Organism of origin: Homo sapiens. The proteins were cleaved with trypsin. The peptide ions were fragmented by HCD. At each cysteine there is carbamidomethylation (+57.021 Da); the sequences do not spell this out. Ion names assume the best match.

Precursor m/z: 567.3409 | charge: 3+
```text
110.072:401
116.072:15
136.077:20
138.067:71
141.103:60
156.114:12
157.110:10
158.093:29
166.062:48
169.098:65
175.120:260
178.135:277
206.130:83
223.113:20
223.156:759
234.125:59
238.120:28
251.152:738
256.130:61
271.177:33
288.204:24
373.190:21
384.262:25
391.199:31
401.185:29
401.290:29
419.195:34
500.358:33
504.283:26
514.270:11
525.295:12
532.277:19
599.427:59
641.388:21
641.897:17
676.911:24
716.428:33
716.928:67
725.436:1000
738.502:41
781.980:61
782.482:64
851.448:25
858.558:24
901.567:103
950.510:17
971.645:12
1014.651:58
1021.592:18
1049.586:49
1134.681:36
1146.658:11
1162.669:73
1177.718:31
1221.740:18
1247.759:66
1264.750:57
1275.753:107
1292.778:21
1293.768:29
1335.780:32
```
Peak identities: 175.120 = y1 +R, 288.204 = y2 +L, 401.290 = y3 +L, 500.358 = y4 +V, 599.427 = y5 +V, 641.388 = y10²⁺, 676.911 = y11²⁺ +A, 725.436 = y12²⁺ +P, 781.980 = y13²⁺ +L, 251.152 = b2 +HL, 157.110 = y1-H2O, 158.093 = y1-NH3, 271.177 = y2-NH3, 384.262 = y3-NH3, 738.502 = y6-NH3, 901.567 = y7-NH3, 1014.651 = y8-NH3, 1177.718 = y9-NH3, 1264.750 = y10-NH3, 1335.780 = y11-NH3, 716.428 = y12-H2O²⁺, 716.928 = y12-NH3²⁺, 223.156 = a2, 141.103 = int. PA-CO, 169.098 = int. PA, 238.120 = int. PAS-H2O, 256.130 = int. PAS, 419.195 = int. PASY, 532.277 = int. PASYL, 110.072 = imm(H), 136.077 = imm(Y), 782.482 = y13²⁺ iso1
Suggested sequence: HLPASYLYRVVLLR
Estimated confidence: 99%
PTMs: none | Calculated mass: 1698.9933 Da | Error: +4.4 ppm | Protein: Raftlin-2 (RFTN2, Q52LD8) | Residues: 91-104 | Precursor neutral mass: 1699.001 Da | Residues the ladder does not order: S5-R9